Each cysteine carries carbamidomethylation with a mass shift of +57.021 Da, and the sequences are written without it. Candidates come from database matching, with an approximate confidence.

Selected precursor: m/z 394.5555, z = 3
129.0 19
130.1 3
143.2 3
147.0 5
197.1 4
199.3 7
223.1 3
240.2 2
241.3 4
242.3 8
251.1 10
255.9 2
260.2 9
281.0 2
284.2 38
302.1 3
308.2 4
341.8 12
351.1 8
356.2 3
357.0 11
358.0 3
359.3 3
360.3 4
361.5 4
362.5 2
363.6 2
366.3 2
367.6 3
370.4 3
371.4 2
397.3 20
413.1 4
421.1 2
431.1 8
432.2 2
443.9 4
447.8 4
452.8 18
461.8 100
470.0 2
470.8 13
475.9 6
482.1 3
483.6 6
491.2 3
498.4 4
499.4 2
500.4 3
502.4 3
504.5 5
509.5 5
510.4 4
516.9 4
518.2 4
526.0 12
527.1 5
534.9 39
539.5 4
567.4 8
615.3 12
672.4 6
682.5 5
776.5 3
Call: LKEEDGIHLK
Confidence: 0.99
Could also be: none found
Precursor mass error: -0.4 ppm
Bonds covered: 7 of 9
Neutral mass: 1180.645 Da
Order not shown by the fragments: L9-K10
Assigned peaks:
* 242.3 = b2
* 251.1 = b4^2
* 260.2 = y2
* 284.2 = y5^2
* 341.8 = y6^2
* 357.0 = y9^3
* 397.3 = y3
* 452.8 = b8-H2O^2
* 461.8 = b8^2
* 470.8 = y8^2
* 500.4 = b4
* 526.0 = y9-H2O^2
* 534.9 = y9^2
* 567.4 = y5
* 615.3 = b5
* 672.4 = b6
* 682.5 = y6

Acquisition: Digestion of the proteins employed trypsin. Fragments were measured at unit resolution, so match them within 0.5 m/z.